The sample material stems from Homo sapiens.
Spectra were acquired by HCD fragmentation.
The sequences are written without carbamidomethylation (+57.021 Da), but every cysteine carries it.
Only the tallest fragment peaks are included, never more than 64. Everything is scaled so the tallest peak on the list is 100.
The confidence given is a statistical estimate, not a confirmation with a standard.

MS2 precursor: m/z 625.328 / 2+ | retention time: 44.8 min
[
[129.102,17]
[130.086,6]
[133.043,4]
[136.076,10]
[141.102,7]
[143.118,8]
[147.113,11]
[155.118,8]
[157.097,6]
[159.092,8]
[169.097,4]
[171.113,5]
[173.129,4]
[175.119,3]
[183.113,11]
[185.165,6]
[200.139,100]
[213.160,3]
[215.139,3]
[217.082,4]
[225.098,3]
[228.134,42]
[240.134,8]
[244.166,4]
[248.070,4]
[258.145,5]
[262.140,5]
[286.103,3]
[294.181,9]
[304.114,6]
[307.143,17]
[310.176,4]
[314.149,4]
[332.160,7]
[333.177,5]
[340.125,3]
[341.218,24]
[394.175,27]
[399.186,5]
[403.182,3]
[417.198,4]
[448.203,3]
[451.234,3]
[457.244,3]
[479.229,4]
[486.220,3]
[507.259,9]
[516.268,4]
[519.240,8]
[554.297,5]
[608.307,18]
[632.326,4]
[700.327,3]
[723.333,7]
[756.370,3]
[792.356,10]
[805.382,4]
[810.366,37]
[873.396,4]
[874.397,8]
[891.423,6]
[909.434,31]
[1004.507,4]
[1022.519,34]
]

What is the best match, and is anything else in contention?
- NILVSDTLSCK (99%)

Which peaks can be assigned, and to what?
y1-H2O at 129.102; y1-NH3 at 130.086; immonium C(cam) at 133.043; y1 at 147.113; LV-CO internal at 185.165; a2 at 200.139; LV internal at 213.160; TL internal at 215.139; DT internal at 217.082; b2 at 228.134; SC internal at 248.070; SDT-H2O internal at 286.103; SDT internal at 304.114; y2 at 307.143; b3 at 341.218; y3 at 394.175; VSDT internal at 403.182; SDTL internal at 417.198; y4 at 507.259; y5 at 608.307; y6 at 723.333; y7-H2O at 792.356; y7 at 810.366; y8-H2O at 891.423; y8 at 909.434; y9-H2O at 1004.507; y9 at 1022.519

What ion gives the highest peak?
It is a2 at m/z 200.139: the first 2 residues (NI), charge 1+, minus CO.

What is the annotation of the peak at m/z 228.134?
At m/z 228.134 the ion is b2, which denotes the first 2 residues (NI), charge 1+.

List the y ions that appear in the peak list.
y1, y2, y3, y4, y5, y6, y7, y8 and y9.